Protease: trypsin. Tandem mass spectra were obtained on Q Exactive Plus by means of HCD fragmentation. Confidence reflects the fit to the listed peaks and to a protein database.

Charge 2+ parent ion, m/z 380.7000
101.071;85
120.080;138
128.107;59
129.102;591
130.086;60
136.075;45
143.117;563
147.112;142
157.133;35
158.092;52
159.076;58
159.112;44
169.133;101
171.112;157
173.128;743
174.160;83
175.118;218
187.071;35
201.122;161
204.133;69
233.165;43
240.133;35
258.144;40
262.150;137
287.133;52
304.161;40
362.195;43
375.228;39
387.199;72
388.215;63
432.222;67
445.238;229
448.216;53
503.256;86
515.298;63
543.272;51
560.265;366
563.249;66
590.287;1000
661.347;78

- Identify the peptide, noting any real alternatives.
  AVSAQER
Estimated confidence: very high, 99%
Also possible: -

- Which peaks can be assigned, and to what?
  101.071 (imm Q); 143.117 (a2+); 158.092 (y1-NH3+); 171.112 (b2+); 175.118 (y1+); 240.133 (b3-H2O+); 258.144 (b3+); 287.133 (y2-NH3+); 304.161 (y2+); 432.222 (y3+); 503.256 (y4+); 590.287 (y5+)

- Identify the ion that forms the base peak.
  Peak at m/z 590.287, assigned y5+: the last 5 residues (SAQER), charge 1+.

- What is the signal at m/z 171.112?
  Ion b2+ is the peak at m/z 171.112: the first 2 residues (AV), charge 1+.